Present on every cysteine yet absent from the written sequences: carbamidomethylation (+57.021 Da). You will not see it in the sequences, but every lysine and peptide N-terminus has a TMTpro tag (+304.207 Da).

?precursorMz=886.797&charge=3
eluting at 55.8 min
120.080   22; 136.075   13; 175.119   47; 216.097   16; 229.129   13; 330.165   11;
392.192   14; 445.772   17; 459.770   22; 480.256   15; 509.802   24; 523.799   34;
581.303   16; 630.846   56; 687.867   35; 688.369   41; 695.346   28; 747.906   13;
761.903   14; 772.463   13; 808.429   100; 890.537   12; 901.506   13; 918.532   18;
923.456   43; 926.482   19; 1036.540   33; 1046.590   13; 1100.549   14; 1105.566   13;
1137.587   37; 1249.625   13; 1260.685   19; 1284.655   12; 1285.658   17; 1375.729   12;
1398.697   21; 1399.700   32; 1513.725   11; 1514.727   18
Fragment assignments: 120.080: F immonium, 136.075: Y immonium, 175.119: y1+, 216.097: internal SQ, 229.129: y2-NH3+, 330.165: internal TLD, 392.192: y3-NH3+, 459.770: b5++, 480.256: y4+, 523.799: b6++, 581.303: y5+, 630.846: b8++, 687.867: b9++, 688.369: b9++ isotope, 695.346: y6+, 772.463: b4-NH3+, 808.429: y7+, 890.537: a5+, 901.506: b5-NH3+, 918.532: b5+, 923.456: y8+, 1036.540: y9+, 1046.590: b6+, 1137.587: y10+, 1260.685: b8+, 1284.655: y11+, 1285.658: y11+ isotope, 1398.697: y12+, 1399.700: y12+ isotope, 1513.725: y13+, 1514.727: y13+ isotope
Rank 1: RLSQEQVDNFTLDINTAYAR, probability 0.99
Modified residues: only the fixed ones
Intensity explained: 85%
Bond coverage: 13 of 19
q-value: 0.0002
Source protein: MICOS complex subunit MIC60 (IMMT, Q16891)
Protein positions: 526-545
Organism: Homo sapiens

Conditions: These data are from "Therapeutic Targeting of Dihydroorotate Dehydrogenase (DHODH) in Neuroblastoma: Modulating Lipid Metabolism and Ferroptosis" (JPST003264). This sample is of Homo sapiens origin. The protein sample was treated with trypsin for digestion. Tandem mass spectra were obtained on Orbitrap Fusion Lumos by means of HCD fragmentation.